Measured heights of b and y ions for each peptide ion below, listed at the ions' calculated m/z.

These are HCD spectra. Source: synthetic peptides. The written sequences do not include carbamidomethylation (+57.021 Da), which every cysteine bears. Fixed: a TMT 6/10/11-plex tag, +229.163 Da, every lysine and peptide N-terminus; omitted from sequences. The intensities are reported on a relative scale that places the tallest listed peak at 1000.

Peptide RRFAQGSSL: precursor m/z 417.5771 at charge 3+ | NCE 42
> 689.441 11 "b3"
> 560.315 11 "b8²⁺"
> 516.799 129 "b7²⁺"
> 473.283 387 "b6²⁺"
> 444.772 548 "b5²⁺"
> 386.271 97 "b1"
> 380.743 516 "b4²⁺"
> 345.224 86 "b3²⁺"
> 271.690 108 "b2²⁺"
> 219.134 323 "y2"
> 193.639 11 "b1²⁺"
> 132.102 1000 "y1"

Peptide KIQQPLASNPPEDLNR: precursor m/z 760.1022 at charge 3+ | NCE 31
> 1578.787 20 "y14"
> 1450.729 40 "y13"
> 1438.878 160 "b9"
> 1322.670 410 "y12"
> 1237.803 50 "b7"
> 1225.617 80 "y11"
> 1166.766 40 "b6"
> 1112.533 330 "y10"
> 1052.594 60 "b15²⁺"
> 1041.496 380 "y9"
> 995.572 10 "b14²⁺"
> 956.629 240 "b4"
> 954.464 200 "y8"
> 939.030 120 "b13²⁺"
> 881.517 30 "b12²⁺"
> 840.421 850 "y7"
> 828.571 120 "b3"
> 768.469 40 "b10²⁺"
> 743.368 270 "y6"
> 719.943 760 "b9²⁺"
> 700.512 40 "b2"
> 662.921 370 "b8²⁺"
> 661.839 60 "y12²⁺"
> 646.315 30 "y5"
> 619.405 600 "b7²⁺"
> 587.428 70 "b1"
> 583.887 740 "b6²⁺"
> 527.345 160 "b5²⁺"
> 517.273 100 "y4"
> 478.818 1000 "b4²⁺"
> 477.736 10 "y8²⁺"
> 420.714 390 "y7²⁺"
> 414.789 310 "b3²⁺"
> 402.246 330 "y3"
> 372.188 50 "y6²⁺"
> 350.760 80 "b2²⁺"
> 294.218 40 "b1²⁺"
> 289.162 20 "y2"
> 175.119 90 "y1"

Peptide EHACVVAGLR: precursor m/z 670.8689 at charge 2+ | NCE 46
> 996.513 20 "b7"
> 982.525 180 "y9"
> 925.476 70 "b6"
> 845.466 230 "y8"
> 826.408 150 "b5"
> 774.429 190 "y7"
> 727.339 420 "b4"
> 614.398 120 "y6"
> 567.309 570 "b3"
> 515.330 130 "y5"
> 496.272 690 "b2"
> 416.262 170 "y4"
> 413.708 120 "b5²⁺"
> 359.213 730 "b1"
> 345.224 100 "y3"
> 288.203 70 "y2"
> 175.119 1000 "y1"

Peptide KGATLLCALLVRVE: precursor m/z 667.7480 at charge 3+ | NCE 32
> 1072.618 286 "y9"
> 959.534 571 "y8"
> 799.504 428 "y7"
> 750.473 428 "b10²⁺"
> 728.466 428 "y6"
> 693.931 857 "b9²⁺"
> 637.389 857 "b8²⁺"
> 615.382 286 "y5"
> 601.870 571 "b7²⁺"
> 521.855 1000 "b6²⁺"
> 502.298 143 "y4"
> 465.313 1000 "b5²⁺"
> 408.771 571 "b4²⁺"
> 358.247 286 "b3²⁺"

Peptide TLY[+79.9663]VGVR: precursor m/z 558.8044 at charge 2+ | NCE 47
> 942.490 30 "b6"
> 843.422 100 "b5"
> 786.400 100 "b4"
> 687.332 310 "b3"
> 673.307 50 "y5"
> 444.302 440 "b2"
> 430.277 80 "y4"
> 331.218 430 "b1"
> 274.187 120 "y2"
> 175.119 1000 "y1"

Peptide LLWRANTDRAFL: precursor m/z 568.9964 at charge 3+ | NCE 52
> 1199.673 10 "b8"
> 907.463 20 "y8"
> 836.426 10 "y7"
> 722.383 20 "y6"
> 642.418 60 "b3"
> 621.336 10 "y5"
> 600.340 80 "b8²⁺"
> 542.827 10 "b7²⁺"
> 506.309 90 "y4"
> 492.303 40 "b6²⁺"
> 456.338 490 "b2"
> 399.763 50 "b4²⁺"
> 343.254 1000 "b1"
> 279.170 70 "y2"
> 132.102 80 "y1"

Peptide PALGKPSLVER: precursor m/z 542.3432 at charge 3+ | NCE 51
> 1298.799 30 "y10"
> 1227.762 20 "y9"
> 1114.678 40 "y8"
> 925.624 20 "b5"
> 700.399 270 "y6"
> 614.385 40 "y9²⁺"
> 611.900 10 "b8²⁺"
> 603.346 40 "y5"
> 568.366 140 "b4"
> 557.843 20 "y8²⁺"
> 555.358 130 "b7²⁺"
> 516.314 60 "y4"
> 511.842 20 "b6²⁺"
> 511.344 180 "b3"
> 463.315 310 "b5²⁺"
> 403.230 60 "y3"
> 398.260 450 "b2"
> 327.223 60 "b1"
> 304.162 80 "y2"
> 202.119 10 "y3²⁺"
> 175.119 1000 "y1"

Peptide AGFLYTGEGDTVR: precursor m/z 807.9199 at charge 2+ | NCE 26
> 1314.632 200 "y12"
> 1240.605 600 "b10"
> 1068.556 200 "b8"
> 997.458 200 "y9"
> 834.395 200 "y8"
> 781.445 400 "b5"
> 618.381 400 "b4"
> 547.283 400 "y5"
> 505.297 400 "b3"
> 375.235 1000 "y3"
> 301.207 400 "b1"
> 175.119 400 "y1"

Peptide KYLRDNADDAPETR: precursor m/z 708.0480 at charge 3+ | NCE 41
> 988.433 120 "y9"
> 974.512 90 "b13²⁺"
> 923.989 110 "b12²⁺"
> 859.467 40 "b11²⁺"
> 810.941 120 "b10²⁺"
> 775.422 800 "b9²⁺"
> 717.909 330 "b8²⁺"
> 688.326 230 "y6"
> 624.877 40 "b6²⁺"
> 587.428 40 "b1"
> 573.299 1000 "y5"
> 567.855 230 "b5²⁺"
> 510.342 80 "b4²⁺"
> 502.262 100 "y4"
> 432.291 40 "b3²⁺"
> 375.749 50 "b2²⁺"
> 294.218 30 "b1²⁺"
> 276.167 930 "y2"
> 175.119 460 "y1"

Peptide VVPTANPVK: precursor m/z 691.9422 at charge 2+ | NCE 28
> 1054.646 80 "y8"
> 1007.609 30 "b8"
> 955.577 310 "y7"
> 858.525 10 "y6"
> 811.488 60 "b6"
> 757.477 20 "y5"
> 697.445 40 "b5"
> 686.440 50 "y4"
> 626.407 20 "b4"
> 572.397 200 "y3"
> 527.827 80 "y8²⁺"
> 478.292 50 "y7²⁺"
> 428.307 1000 "b2"
> 376.276 210 "y1"
> 329.239 500 "b1"

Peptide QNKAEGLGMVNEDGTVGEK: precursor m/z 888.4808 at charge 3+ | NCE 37
> 1276.658 40 "y10"
> 1256.736 50 "b8"
> 1199.715 30 "b7"
> 1177.590 130 "y9"
> 1086.631 50 "b6"
> 1063.547 70 "y8"
> 1029.609 50 "b5"
> 1002.017 50 "b15²⁺"
> 934.504 190 "y7"
> 922.982 180 "b13²⁺"
> 900.567 40 "b4"
> 865.469 110 "b12²⁺"
> 829.530 40 "b3"
> 819.477 420 "y6"
> 800.948 260 "b11²⁺"
> 762.456 80 "y5"
> 743.926 240 "b10²⁺"
> 694.392 570 "b9²⁺"
> 661.408 270 "y4"
> 628.872 1000 "b8²⁺"
> 600.361 260 "b7²⁺"
> 562.340 740 "y3"
> 543.819 280 "b6²⁺"
> 515.308 260 "b5²⁺"
> 505.318 80 "y2"
> 472.272 60 "b2"
> 450.787 60 "b4²⁺"
> 415.268 60 "b3²⁺"
> 376.276 350 "y1"
> 358.229 100 "b1"